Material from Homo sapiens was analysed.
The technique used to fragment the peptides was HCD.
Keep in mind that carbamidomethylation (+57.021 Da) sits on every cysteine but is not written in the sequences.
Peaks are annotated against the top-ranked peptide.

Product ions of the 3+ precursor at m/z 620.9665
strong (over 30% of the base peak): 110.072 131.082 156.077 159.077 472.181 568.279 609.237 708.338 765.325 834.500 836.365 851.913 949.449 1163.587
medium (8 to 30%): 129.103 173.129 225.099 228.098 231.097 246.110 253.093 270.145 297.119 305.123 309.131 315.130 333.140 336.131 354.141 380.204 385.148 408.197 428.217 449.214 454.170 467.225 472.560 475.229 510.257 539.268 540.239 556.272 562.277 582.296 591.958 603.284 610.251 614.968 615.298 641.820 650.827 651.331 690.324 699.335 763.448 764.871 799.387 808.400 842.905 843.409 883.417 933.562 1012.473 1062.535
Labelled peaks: 110.072 -> immonium H; 131.082 -> a2; 156.077 -> y1; 159.077 -> b2; 225.099 -> int. HS; 228.098 -> b3-H2O; 246.110 -> b3; 253.093 -> y2-H2O; 305.123 -> y5^2; 315.130 -> b4-H2O; 333.140 -> b4; 336.131 -> int. N(+0.98)HT-H2O; 354.141 -> int. N(+0.98)HT; 385.148 -> y3; 428.217 -> b5-H2O; 454.170 -> y4-H2O; 467.225 -> int. LN(+0.98)HT; 472.181 -> y4; 475.229 -> y9^2; 539.268 -> y15^3; 568.279 -> y16^3; 582.296 -> y11^2; 591.958 -> y17^3; 609.237 -> y5; 614.968 -> parent-H2O^3; 615.298 -> parent-NH3^3; 641.820 -> y12-H2O^2; 650.827 -> y12^2; 651.331 -> y12^2 iso1; 699.335 -> y13-H2O^2; 708.338 -> y13^2; 765.325 -> y7; 799.387 -> y15-H2O^2; 808.400 -> y15^2; 836.365 -> y8; 842.905 -> y16-H2O^2; 843.409 -> y16-NH3^2; 851.913 -> y16^2; 949.449 -> y9; 1062.535 -> y10; 1163.587 -> y11
Hits:
1. SASSLN(+0.98)HTILAGVHSNDH (prob. 99%)
Calculated mass: 1859.8762 Da
Precursor mass error: +0.8 ppm
Protein match: Lysophosphatidic acid receptor 1 (LPAR1, Q92633)
Species: Homo sapiens
Neutral mass: 1859.878 Da
Order taken from the database: G12-V13, N16-D17